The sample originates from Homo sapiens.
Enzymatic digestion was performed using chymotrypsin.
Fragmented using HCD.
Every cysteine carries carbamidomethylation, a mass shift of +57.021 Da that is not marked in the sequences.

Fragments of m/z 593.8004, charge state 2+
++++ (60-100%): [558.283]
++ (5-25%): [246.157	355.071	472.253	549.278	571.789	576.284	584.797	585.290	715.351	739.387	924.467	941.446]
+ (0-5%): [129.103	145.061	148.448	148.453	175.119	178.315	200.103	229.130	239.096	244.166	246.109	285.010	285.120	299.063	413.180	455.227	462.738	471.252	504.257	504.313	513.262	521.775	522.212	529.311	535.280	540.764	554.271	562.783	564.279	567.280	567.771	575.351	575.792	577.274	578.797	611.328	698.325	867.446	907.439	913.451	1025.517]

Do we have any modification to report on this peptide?
The answer is no.

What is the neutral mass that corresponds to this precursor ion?
Computed: 1185.586 Da. Method: (m/z − 1.00728) × 2.

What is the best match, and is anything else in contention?
SGTGQQRPERA - near certain, 99%

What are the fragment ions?
246.157: y2
472.253: y4
471.252: y8²⁺
521.775: y9²⁺
145.061: b2
246.109: b3
715.351: b7
941.446: b9
549.278: b10²⁺
229.130: y2-NH3
455.227: y4-NH3
611.328: y5-NH3
739.387: y6-NH3
867.446: y7-NH3
924.467: y8-NH3
462.738: y8-NH3²⁺
1025.517: y9-NH3
513.262: y9-NH3²⁺
285.120: b4-H2O
413.180: b5-H2O
698.325: b7-NH3
540.764: b10-NH3²⁺
913.451: a9
584.797: p-H2O²⁺
585.290: p-NH3²⁺